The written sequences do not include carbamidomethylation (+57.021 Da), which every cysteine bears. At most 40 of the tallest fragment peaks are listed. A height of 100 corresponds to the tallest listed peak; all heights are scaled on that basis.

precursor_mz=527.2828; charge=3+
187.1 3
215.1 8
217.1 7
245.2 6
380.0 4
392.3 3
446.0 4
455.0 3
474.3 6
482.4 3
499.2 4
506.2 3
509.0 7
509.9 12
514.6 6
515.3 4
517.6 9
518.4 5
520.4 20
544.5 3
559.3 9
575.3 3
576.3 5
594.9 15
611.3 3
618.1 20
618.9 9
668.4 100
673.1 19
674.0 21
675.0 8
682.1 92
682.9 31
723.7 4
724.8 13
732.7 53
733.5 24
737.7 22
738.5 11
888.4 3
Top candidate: MLFAVAGVPFEDKR
Est. probability: 99%
Chemical formula: C73H114N18O19S
Error: +2.4 ppm
Intensity explained: 31%
Bonds covered: 7 of 13
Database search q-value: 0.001
Order not fixed by the main ion series: G7-F10, E11-R14
Peak identities: [(217.1, "a2"), (245.2, "b2"), (392.3, "b3"), (474.3, "y8++"), (509.9, "y9++"), (517.6, "b10++"), (559.3, "y10++"), (594.9, "y11++"), (668.4, "y12++"), (724.8, "y13++")]

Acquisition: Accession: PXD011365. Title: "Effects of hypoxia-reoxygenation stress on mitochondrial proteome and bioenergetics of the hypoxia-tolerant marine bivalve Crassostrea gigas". Biological source: Magallana gigas. Sample conditions: material: gill mitochondria; extract: phosphoprotein-enriched mitochondrial proteins. The protein sample was treated with trypsin for digestion. Expect fragment mass errors of up to 0.5 m/z.